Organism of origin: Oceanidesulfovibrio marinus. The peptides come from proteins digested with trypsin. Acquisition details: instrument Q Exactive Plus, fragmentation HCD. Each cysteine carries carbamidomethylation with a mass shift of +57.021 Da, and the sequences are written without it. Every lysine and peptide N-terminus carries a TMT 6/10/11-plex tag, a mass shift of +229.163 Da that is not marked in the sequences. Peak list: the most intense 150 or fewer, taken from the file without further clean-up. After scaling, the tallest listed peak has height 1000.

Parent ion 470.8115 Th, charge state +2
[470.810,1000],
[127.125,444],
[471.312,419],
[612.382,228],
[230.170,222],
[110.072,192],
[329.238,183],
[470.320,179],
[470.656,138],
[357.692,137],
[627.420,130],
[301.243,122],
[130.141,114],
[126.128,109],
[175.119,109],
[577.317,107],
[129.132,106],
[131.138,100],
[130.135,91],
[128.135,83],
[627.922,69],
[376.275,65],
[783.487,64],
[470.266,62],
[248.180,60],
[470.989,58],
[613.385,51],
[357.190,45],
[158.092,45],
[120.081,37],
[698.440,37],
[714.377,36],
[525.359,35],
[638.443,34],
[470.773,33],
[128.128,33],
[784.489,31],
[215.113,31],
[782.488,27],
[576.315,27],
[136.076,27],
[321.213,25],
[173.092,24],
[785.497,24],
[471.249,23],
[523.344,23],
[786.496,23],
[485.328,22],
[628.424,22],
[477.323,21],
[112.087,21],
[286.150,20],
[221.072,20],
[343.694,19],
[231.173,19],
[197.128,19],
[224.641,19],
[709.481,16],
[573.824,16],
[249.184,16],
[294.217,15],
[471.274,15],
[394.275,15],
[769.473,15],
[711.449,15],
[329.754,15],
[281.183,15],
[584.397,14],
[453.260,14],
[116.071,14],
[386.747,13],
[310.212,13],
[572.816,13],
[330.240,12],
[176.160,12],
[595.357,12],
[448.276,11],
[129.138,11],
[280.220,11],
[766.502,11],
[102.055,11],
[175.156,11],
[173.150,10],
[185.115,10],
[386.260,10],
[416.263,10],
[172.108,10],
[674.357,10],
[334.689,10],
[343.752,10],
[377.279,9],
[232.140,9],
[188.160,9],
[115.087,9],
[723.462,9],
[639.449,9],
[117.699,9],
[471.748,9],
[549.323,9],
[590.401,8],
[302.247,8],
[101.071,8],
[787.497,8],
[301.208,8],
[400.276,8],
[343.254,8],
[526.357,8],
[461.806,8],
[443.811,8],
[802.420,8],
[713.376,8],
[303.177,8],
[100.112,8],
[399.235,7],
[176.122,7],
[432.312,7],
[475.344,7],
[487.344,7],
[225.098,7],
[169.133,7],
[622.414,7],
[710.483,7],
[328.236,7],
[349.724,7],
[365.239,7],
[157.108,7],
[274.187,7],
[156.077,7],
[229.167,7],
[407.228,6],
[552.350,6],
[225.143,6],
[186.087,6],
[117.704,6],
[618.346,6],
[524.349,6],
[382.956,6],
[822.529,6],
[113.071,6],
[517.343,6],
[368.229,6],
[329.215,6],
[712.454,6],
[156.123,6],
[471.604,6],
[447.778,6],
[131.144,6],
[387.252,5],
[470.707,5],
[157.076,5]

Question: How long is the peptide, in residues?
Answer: It contains 7 residues.

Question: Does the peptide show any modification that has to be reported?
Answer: Modifications to report: none.

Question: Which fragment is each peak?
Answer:
470.810  p++
127.125  reporter ion
612.382  y6+
230.170  whole tag
329.238  b1+
301.243  a1+
130.141  reporter ion
126.128  reporter ion
175.119  y1+
129.132  reporter ion
131.138  reporter ion
130.135  reporter ion
128.135  reporter ion
613.385  y6+ isotope
158.092  y1-NH3+
525.359  b3+
638.443  b4+
128.128  reporter ion
215.113  y2-NH3+
112.087  immonium R-NH3
286.150  y3-NH3+
231.173  whole tag isotope
709.481  b5+
310.212  int. PVL
330.240  b1+ isotope
595.357  y6-NH3+
129.138  reporter ion
766.502  b6+
416.263  y4+
232.140  y2+
639.449  b4+ isotope
302.247  a1+ isotope
526.357  b3+ isotope
461.806  p-H2O++
303.177  y3+
399.235  y4-NH3+
176.122  y1+ isotope
710.483  b5+ isotope
157.108  y1-H2O+
131.144  reporter ion

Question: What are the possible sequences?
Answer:
- VPVLAGR	high